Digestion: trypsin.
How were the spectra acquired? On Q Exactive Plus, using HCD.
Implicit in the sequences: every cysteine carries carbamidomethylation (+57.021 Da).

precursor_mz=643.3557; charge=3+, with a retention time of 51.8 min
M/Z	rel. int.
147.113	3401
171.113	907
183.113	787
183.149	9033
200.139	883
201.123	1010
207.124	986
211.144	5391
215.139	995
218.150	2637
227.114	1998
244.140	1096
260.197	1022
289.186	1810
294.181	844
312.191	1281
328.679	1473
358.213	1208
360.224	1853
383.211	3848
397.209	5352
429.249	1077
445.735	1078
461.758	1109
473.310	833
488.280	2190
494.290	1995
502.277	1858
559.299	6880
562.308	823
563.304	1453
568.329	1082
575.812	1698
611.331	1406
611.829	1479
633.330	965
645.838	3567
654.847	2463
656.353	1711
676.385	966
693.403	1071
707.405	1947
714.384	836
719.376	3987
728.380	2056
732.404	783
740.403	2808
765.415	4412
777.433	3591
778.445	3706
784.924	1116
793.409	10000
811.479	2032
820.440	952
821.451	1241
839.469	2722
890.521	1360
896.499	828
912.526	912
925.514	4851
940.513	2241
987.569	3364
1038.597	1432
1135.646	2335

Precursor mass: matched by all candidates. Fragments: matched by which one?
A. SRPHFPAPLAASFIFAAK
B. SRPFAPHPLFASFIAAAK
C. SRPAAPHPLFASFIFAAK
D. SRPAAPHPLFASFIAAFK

Option: B; peptide: SRPFAPHPLFASFIAAAK. Series b and y, matched ions: 13 for A, 25 for B, 5 for C and 4 for D.

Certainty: confident
Ion assignments:
y1 147.11
y2 218.15
y3 289.19
y4 360.22
y5 473.31
y7 707.41
y8 778.45
y9 925.51
y10 1038.60
y11 1135.65
y11^2+ 568.33
y16^3+ 562.31
b2 244.14
b5 559.30
b6 656.35
b6^2+ 328.68
b7 793.41
b7^2+ 397.21
b8^2+ 445.74
b9^2+ 502.28
b10^2+ 575.81
b11^2+ 611.33
b12^2+ 654.85
b13^2+ 728.38
b14^2+ 784.92
b15^2+ 820.44
y2-H2O 200.14
y2-NH3 201.12
y13-H2O^2+ 676.39
b2-NH3 227.11
b12-H2O^2+ 645.84
b13-H2O^2+ 719.38
a7 765.42
int. PL-CO 183.15
int. PL 211.14
int. PLF 358.21
int. PLFA 429.25
b11^2+ 13C 611.83